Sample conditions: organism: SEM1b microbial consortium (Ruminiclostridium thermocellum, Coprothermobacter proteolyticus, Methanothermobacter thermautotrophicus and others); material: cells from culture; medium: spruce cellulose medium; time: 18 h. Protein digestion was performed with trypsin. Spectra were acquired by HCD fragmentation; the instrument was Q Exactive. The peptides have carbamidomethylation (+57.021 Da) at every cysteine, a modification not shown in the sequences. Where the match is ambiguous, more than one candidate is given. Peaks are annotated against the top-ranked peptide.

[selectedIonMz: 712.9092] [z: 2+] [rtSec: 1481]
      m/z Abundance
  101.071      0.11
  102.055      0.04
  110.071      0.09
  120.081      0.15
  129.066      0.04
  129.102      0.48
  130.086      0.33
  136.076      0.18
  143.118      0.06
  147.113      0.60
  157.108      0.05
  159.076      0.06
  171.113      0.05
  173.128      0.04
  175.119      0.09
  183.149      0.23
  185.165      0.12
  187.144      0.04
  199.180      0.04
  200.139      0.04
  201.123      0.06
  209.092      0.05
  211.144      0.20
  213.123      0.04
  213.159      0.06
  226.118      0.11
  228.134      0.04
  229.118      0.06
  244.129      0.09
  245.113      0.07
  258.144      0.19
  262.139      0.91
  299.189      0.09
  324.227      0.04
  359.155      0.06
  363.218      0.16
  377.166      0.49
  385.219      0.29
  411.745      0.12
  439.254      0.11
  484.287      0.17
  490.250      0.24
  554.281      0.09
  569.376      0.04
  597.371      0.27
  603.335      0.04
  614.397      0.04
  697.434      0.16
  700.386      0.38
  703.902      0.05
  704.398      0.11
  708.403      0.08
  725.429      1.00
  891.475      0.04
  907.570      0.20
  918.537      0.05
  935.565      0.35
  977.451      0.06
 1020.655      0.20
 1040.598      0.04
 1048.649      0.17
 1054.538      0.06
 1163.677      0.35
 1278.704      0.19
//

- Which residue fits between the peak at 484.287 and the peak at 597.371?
  The difference is 113.084, which corresponds to leucine or isoleucine (L/I), residue mass 113.084.

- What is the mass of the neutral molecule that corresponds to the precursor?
  1423.804 Da; that is (m/z − 1.00728) times 2.

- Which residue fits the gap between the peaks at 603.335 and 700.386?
  It works out to 97.051, which fits proline (P) (residue mass 97.053).

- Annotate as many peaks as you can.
  147.113: y1; 262.139: y2; 377.166: y3; 490.250: y4; 603.335: y5; 700.386: y6; 1040.598: y9; 385.219: b3; 484.287: b4; 597.371: b5; 725.429: b6; 363.218: b6 2+; 411.745: b7 2+; 935.565: b8; 1048.649: b9; 1163.677: b10; 1278.704: b11; 129.102: y1-H2O; 130.086: y1-NH3; 244.129: y2-H2O; 245.113: y2-NH3; 359.155: y3-H2O; 708.403: b6-NH3; 918.537: b8-NH3; 569.376: a5; 697.434: a6; 907.570: a8; 1020.655: a9; 703.902: precursor-H2O 2+; 704.398: precursor-NH3 2+; 183.149: internal PL-CO; 185.165: internal VL-CO; 201.123: internal LD-CO; 211.144: internal PL; 213.159: internal VL; 226.118: internal QP; 229.118: internal LD; 324.227: internal PLI; 439.254: internal PLID; 554.281: internal PLIDD; 101.071: imm Q

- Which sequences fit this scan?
  RLDVLQPLIDDK, almost certain